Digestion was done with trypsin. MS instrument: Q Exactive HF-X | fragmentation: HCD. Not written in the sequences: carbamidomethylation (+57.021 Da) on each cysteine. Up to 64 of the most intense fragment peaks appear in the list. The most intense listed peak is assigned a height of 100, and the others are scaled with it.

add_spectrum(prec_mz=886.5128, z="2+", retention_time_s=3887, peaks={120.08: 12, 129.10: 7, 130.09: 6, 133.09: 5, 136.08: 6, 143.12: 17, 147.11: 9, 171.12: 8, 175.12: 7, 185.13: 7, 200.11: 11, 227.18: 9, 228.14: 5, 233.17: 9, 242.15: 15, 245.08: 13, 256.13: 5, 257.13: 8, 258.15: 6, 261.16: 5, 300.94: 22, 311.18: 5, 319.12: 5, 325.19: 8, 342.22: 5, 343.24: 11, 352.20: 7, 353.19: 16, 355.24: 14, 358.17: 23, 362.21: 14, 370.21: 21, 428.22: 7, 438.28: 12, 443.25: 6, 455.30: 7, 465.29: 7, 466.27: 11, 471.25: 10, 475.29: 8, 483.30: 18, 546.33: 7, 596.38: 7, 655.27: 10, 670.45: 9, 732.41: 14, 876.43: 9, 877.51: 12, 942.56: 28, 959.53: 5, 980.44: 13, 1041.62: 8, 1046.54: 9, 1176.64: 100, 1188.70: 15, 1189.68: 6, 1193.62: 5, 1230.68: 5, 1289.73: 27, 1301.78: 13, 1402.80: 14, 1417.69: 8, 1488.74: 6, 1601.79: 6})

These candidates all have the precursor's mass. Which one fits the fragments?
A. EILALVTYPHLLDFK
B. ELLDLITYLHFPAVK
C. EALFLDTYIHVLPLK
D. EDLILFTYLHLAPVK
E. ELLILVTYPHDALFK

D, i.e. EDLILFTYLHLAPVK. Matching b and y ions: 1 for A, 4 for B, 1 for C, 8 for D and 1 for E.

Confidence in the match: very strong
Fragment assignments: immonium F 120.08, y1-H2O 129.10, y1-NH3 130.09, immonium Y 136.08, y1 147.11, b2 245.08, y3 343.24, b3 358.17, a4 443.25, b4 471.25, parent-H2O++ 877.51, y9 1041.62, y10 1188.70, y11 1301.78